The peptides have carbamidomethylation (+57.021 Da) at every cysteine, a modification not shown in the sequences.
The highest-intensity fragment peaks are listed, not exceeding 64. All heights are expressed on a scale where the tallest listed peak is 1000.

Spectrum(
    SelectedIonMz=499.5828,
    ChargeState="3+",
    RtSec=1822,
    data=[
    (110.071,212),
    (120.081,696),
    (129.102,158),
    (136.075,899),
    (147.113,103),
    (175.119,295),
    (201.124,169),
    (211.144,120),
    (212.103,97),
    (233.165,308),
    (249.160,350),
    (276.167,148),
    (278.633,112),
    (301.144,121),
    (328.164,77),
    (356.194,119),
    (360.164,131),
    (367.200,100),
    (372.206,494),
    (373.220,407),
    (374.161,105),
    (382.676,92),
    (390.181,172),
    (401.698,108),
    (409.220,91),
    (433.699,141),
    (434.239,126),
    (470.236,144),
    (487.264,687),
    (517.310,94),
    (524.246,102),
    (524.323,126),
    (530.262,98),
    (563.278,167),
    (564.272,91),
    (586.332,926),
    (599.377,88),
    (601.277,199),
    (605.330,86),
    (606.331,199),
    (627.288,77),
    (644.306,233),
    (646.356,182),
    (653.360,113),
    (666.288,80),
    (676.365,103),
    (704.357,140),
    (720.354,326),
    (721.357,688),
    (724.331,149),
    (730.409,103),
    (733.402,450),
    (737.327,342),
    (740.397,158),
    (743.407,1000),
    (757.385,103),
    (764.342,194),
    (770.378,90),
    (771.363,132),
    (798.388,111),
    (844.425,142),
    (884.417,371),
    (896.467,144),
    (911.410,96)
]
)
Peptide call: M[Oxidation]KNPNYFVNPTR
Confidence: 99%
PTMs: oxidation on M1
Molecular formula: C66H101N19O19S
Precursor error: +1.6 ppm
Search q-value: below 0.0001
From protein: RNA recognition motif-containing protein (TGME49_218600, S8G8S2)
Position in protein: 365-376
Taxon: Toxoplasma gondii
Order not shown by the fragments: M1-N3, P4-N5
Fragment assignments:
- imm. F, 120.08
- imm. Y, 136.08
- y1, 175.12
- NP internal, 212.10
- y2, 276.17
- b5 2+, 301.14
- y3-NH3, 356.19
- y6 2+, 367.20
- y3, 373.22
- b6-NH3 2+, 374.16
- b6 2+, 382.68
- b3, 390.18
- y4-NH3, 470.24
- y4, 487.26
- y5, 586.33
- b5, 601.28
- y6, 733.40
- b6, 764.34
- y7, 896.47
- b7, 911.41

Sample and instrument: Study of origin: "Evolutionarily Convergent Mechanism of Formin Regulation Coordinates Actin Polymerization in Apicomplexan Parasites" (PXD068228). Sample origin: Toxoplasma gondii ME49. The sample: strain: ME49; extract: in-gel tryptic digest. The sample was digested using trypsin. MS used: Orbitrap Eclipse.